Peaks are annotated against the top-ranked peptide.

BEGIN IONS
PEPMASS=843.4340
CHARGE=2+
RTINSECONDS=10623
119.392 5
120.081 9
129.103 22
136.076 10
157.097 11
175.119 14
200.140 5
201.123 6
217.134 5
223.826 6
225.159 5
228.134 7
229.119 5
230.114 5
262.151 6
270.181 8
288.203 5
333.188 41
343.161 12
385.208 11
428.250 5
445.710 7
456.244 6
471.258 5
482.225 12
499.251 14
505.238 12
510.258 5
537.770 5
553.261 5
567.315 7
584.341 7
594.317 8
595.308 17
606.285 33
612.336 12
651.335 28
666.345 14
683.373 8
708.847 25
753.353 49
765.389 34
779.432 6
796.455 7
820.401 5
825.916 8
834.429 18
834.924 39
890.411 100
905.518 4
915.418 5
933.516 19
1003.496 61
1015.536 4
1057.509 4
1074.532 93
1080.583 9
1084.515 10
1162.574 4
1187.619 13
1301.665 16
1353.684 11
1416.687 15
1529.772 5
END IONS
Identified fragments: {"120.081": "imm F", "129.103": "a(2)", "157.097": "b(2)", "175.119": "y(1)", "200.140": "int(NI-CO)", "201.123": "int(LD-CO)", "228.134": "int(NI)", "229.119": "int(LD)", "262.151": "y(2)", "270.181": "b(3)", "333.188": "y(3)", "343.161": "int(LDN)", "385.208": "b(4)", "445.710": "y(8) 2+", "456.244": "int(LDNI)", "471.258": "a(5)", "482.225": "b(5)-NH3", "499.251": "b(5)", "505.238": "y(5)", "537.770": "y(10) 2+", "584.341": "a(6)", "594.317": "y(11) 2+", "595.308": "b(6)-NH3", "606.285": "y(6)", "612.336": "b(6)", "651.335": "y(12) 2+", "666.345": "b(7)-NH3", "683.373": "b(7)", "708.847": "y(13) 2+", "753.353": "y(7)", "765.389": "y(14) 2+", "779.432": "b(8)-NH3", "796.455": "b(8)", "834.429": "p-H2O 2+", "834.924": "p-NH3 2+", "890.411": "y(8)", "905.518": "a(9)", "933.516": "b(9)", "1003.496": "y(9)", "1057.509": "y(10)-NH3", "1074.532": "y(10)", "1080.583": "b(10)", "1187.619": "y(11)", "1301.665": "y(12)", "1353.684": "b(13)", "1416.687": "y(13)", "1529.772": "y(14)"}
Call: GVLDNIALHFTGDASR, near certain
Formula: C73H116N22O24; Precursor mass error: +0.1 ppm; Cleavages seen: 13 of 15; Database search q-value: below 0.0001; Protein: GEO04055p1 (Dmel\CG15012, Q9VZE2); Taxon: Drosophila melanogaster; Order not fixed by the main ion series: G1-V2, G12-D13

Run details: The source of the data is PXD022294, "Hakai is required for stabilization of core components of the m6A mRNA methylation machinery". The sample comes from Drosophila melanogaster. Proteolytic enzyme: trypsin. For these measurements the instrument was Q Exactive Plus and fragmentation was done by HCD.